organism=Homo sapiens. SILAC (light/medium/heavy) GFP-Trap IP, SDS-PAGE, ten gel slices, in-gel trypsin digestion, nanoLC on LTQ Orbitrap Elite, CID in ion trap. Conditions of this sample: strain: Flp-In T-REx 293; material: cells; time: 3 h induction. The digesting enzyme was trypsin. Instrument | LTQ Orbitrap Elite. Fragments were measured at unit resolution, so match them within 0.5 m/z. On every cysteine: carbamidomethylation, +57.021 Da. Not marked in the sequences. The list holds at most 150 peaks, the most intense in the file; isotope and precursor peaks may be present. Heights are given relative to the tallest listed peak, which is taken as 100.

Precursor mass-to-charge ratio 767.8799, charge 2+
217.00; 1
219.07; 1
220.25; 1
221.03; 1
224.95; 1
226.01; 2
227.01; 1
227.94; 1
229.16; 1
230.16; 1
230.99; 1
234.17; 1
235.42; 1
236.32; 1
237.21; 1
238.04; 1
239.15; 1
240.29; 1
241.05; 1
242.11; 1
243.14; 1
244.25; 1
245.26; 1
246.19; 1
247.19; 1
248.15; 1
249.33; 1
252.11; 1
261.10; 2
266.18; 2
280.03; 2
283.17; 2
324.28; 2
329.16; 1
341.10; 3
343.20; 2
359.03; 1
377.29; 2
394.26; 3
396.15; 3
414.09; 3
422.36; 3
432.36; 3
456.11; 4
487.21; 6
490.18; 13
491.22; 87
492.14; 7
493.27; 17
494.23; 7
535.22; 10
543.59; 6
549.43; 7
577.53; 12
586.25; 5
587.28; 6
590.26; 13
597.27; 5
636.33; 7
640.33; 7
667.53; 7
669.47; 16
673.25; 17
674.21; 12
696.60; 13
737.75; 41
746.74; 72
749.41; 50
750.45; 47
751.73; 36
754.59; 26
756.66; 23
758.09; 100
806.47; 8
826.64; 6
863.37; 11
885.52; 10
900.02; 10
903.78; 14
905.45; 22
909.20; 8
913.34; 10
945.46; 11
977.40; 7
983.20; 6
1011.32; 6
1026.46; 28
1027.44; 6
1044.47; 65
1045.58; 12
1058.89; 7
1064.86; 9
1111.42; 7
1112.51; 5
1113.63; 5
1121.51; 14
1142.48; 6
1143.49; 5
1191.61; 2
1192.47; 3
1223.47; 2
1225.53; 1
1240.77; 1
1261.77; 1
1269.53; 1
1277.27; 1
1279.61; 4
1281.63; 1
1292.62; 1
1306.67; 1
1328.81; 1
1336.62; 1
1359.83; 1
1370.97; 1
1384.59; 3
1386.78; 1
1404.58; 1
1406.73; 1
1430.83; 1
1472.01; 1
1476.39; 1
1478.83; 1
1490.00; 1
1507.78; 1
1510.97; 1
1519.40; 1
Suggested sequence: AALSASEGEEVPQDK[Label:2H(4)]
Match confidence: 0.99
Modified residues: a SILAC label on K15 | Molecular formula: C63H99[2H]4N17O27 | Monoisotopic mass: 1533.7460 Da | Share of listed intensity explained: 28% | Order not shown by the fragments: A1-L3, S6-E7, G8-E10
Peak labels: y_2 at 266.18, y_3 at 394.26, b_5-H2O at 396.15, b_5 at 414.09, y_4 at 491.22, y_4 13C at 492.14, y_5 at 590.26, y_12++ at 640.33, y_8 at 905.45, b_10 at 945.46, b_11-H2O at 1026.46, b_11-H2O 13C at 1027.44, b_11 at 1044.47, b_11 13C at 1045.58, a_12 at 1113.63, y_10 at 1121.51, y_11 at 1192.47, y_12 at 1279.61, b_14 at 1384.59